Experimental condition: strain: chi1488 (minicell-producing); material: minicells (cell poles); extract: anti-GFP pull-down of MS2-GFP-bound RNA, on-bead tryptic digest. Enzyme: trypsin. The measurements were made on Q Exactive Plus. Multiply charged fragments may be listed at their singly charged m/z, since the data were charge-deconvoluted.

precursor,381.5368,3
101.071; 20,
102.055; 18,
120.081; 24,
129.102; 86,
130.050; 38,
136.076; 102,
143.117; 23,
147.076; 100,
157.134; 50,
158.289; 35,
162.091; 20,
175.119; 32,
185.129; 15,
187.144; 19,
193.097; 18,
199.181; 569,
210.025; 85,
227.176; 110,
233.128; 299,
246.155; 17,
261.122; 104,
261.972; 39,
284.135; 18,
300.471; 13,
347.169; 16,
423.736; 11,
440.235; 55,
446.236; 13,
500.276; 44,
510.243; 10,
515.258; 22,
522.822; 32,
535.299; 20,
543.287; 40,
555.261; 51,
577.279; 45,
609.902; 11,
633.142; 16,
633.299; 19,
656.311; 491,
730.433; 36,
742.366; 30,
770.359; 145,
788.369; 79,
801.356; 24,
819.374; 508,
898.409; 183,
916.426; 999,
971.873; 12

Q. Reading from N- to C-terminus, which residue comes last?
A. Q = glutamine.

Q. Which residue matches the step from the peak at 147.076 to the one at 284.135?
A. The gap amounts to 137.059; the matching residue is histidine (H) at residue mass 137.059.

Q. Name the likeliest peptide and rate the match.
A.
1. LLPYTDRHQ: 0.99

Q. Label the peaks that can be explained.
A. y1 (147.08) | y2 (284.14) | y3 (440.24) | y4 (555.26) | y5 (656.31) | y6 (819.37) | y7 (916.43) | y8^2+ (515.26) | b2 (227.18) | y1-NH3 (130.05) | y6-H2O (801.36) | y7-H2O (898.41) | a2 (199.18) | int PY-CO (233.13) | int PY (261.12) | int TDRH (510.24) | int PYTDR (633.30) | int PYTDRH (770.36) | imm Q (101.07) | imm Y (136.08)

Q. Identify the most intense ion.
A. The peak at m/z 916.426 is the ion y7, which here means the last 7 residues (PYTDRHQ), charge 1+.

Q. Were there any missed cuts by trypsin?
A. Number missed: 1, directly after R7.